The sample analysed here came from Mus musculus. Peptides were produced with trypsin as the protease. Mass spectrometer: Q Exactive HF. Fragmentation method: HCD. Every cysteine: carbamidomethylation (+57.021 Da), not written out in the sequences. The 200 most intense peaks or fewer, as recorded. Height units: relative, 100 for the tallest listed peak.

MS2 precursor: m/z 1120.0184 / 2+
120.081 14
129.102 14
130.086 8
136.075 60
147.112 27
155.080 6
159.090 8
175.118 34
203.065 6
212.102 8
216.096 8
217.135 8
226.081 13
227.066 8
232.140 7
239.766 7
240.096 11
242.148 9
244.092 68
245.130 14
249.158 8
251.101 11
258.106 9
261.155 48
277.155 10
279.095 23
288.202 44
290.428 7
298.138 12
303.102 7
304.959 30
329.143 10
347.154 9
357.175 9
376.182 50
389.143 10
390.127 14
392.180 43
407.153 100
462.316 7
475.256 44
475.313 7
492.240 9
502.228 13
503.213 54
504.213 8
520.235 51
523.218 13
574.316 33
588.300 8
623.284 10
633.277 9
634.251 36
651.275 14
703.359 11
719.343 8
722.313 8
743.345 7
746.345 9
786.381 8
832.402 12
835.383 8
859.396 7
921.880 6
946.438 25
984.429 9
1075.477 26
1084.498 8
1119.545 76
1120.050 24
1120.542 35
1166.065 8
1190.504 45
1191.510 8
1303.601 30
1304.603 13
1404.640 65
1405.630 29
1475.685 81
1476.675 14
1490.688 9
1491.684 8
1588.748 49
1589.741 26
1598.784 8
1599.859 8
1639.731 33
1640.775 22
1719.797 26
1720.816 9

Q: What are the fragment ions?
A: 147.11 is y1 +K; 261.16 is y3 +GG; 376.18 is y4 +D; 475.26 is y5 +V; 574.32 is y6 +V; 703.36 is y7 +E; 832.40 is y8 +E; 946.44 is y9 +N; 1075.48 is y10 +E; 1190.50 is y11 +D; 1303.60 is y12 +L; 1404.64 is y13 +T; 1475.69 is y14 +A; 1588.75 is y15 +L; 1719.80 is y16 +M; 244.09 is b2 +QD; 407.15 is b3 +Y; 520.24 is b4 +L; 651.28 is b5 +M; 835.38 is b7 +LA; 129.10 is y1-H2O; 130.09 is y1-NH3; 786.38 is y15-NH3++; 226.08 is b2-H2O; 227.07 is b2-NH3; 389.14 is b3-H2O; 390.13 is b3-NH3; 502.23 is b4-H2O; 503.21 is b4-NH3; 633.28 is b5-H2O; 634.25 is b5-NH3; 746.35 is b6-H2O; 216.10 is a2; 492.24 is a4; 623.28 is a5; 217.14 is int LM-CO; 245.13 is int LM; 249.16 is int YL-CO; 251.10 is int DY-CO; 277.16 is int YL; 279.10 is int DY; 329.14 is int VDGG; 392.18 is int DYL; 523.22 is int DYLM; 136.08 is immonium Y; 504.21 is b4-NH3 13C; 1191.51 is y11 13C; 1304.60 is y12 13C; 1476.68 is y14 13C; 1589.74 is y15 13C

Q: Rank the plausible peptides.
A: QDYLMLATLDENEEVVDGGK
Chance of being right: 99%
Other possibilities: none

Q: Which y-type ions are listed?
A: y1, y3, y4, y5, y6, y7, y8, y9, y10, y11, y12, y13, y14, y15 and y16.